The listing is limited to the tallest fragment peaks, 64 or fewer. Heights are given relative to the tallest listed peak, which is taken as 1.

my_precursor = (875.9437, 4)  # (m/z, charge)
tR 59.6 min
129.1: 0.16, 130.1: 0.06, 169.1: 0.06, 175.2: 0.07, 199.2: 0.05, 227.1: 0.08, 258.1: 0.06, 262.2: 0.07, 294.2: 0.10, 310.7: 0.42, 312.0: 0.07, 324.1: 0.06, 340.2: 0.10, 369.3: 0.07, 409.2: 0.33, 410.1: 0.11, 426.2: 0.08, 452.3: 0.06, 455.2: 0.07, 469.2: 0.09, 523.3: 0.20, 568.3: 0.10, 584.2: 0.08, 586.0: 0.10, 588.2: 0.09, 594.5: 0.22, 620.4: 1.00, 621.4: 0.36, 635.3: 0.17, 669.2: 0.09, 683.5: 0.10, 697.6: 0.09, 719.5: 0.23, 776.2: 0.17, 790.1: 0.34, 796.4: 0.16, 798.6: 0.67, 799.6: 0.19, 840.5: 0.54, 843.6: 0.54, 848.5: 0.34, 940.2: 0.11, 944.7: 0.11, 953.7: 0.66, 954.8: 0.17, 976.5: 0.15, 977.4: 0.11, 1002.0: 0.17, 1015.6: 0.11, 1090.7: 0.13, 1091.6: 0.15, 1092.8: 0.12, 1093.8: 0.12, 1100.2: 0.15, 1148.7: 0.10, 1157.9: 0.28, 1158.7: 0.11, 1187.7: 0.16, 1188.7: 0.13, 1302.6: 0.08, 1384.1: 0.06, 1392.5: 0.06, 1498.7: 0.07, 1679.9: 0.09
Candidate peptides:
* KVNM[Oxidation]ISREQFDTLTPEPPVDPNQEVPPGPPR (prob. 99%)
Modifications: oxidation on M4
Bonds covered: 15 of 30
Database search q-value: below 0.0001
From protein: La-related protein 1 (LARP1, Q6PKG0)
Order not shown by the fragments: K1-L13, P15-E16, P18-V19
Fragment assignments: 620.4 y6; 798.6 y15^2+; 953.7 b16^2+; 840.5 b14^2+; 310.7 y6^2+; 621.4 y6 13C; 848.5 y8; 790.1 b13^2+; 409.2 y4-NH3; 1157.9 b20^2+; 719.5 y7; 594.5 y11^2+; 523.3 y5; 1002.0 b17^2+; 1187.7 y11; 1100.2 b19^2+; 976.5 y9; 1188.7 y11 13C; 1090.7 y10; 944.7 b16-H2O^2+; 410.1 y4-NH3 13C; 977.4 y9 13C; 1148.7 b20-H2O^2+; 1679.9 b14; 426.2 y4; 1302.6 y12; 262.2 y5^2+; 369.3 y3; 1498.7 y14; 175.2 y1

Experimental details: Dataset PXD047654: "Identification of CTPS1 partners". Sample organism: Homo sapiens. Conditions of this sample: strain: HEK293T; material: cells; extract: GFP-Trap immunoprecipitate, on-bead tryptic digest. Protease: trypsin. Run on Orbitrap Fusion, fragmented with HCD. Fragment m/z values are accurate only to about 0.5.